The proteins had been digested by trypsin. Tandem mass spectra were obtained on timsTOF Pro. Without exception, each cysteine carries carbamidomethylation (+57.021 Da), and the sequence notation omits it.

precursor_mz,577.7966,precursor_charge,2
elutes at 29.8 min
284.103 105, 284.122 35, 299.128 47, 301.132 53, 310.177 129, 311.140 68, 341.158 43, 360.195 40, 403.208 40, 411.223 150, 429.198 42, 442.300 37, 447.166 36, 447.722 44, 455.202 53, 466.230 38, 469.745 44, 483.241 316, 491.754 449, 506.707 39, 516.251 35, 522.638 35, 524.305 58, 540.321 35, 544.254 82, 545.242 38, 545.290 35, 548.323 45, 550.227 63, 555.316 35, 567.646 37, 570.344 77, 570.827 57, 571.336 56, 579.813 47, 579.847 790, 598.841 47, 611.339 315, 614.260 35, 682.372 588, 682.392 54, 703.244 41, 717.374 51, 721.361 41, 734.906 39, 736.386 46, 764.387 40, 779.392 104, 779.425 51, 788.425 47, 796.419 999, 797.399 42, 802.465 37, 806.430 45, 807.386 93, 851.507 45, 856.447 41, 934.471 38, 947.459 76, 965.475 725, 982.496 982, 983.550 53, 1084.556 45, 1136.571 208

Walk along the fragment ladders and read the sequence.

The precursor sits at m/z 577.7966 with charge 2+, so the neutral mass is 1153.579 Da.

Stepping through the y ions from the C-terminus, beginning from water plus a proton (19.018):
y2 310.177: +291.159 = a gap that may be K + Y (this step gives no order)
y3 411.223: +101.046 = T
y4 524.305: +113.082 = L/I
y5 611.339: +87.034 = S
y6 682.372: +71.033 = A
y7 796.419: +114.047 = N
y8 982.496: +186.077 = W
Remaining mass between the last y ion and MH+: 172.09 = a gap that may be A + T (this step gives no order)

What the steps support is [172.09]WNASLT[291.159]; they leave the rest open. Each L may be isoleucine.

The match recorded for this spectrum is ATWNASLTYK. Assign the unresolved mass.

AT weighs 172.085, for the gap of 172.09.
YK weighs 291.158, for the gap of 291.159.
The whole peptide comes to 1153.577 Da, against 1153.579 measured.

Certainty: 99%
Matched peaks: [(301.132, "int(WN)"), (310.177, "y2"), (341.158, "b3-H2O"), (411.223, "y3"), (455.202, "b4-H2O"), (483.241, "y8-NH3^2"), (491.754, "y8^2"), (524.305, "y4"), (544.254, "b5"), (611.339, "y5"), (614.260, "b6-NH3"), (682.372, "y6"), (779.392, "y7-NH3"), (796.419, "y7"), (965.475, "y8-NH3"), (982.496, "y8")]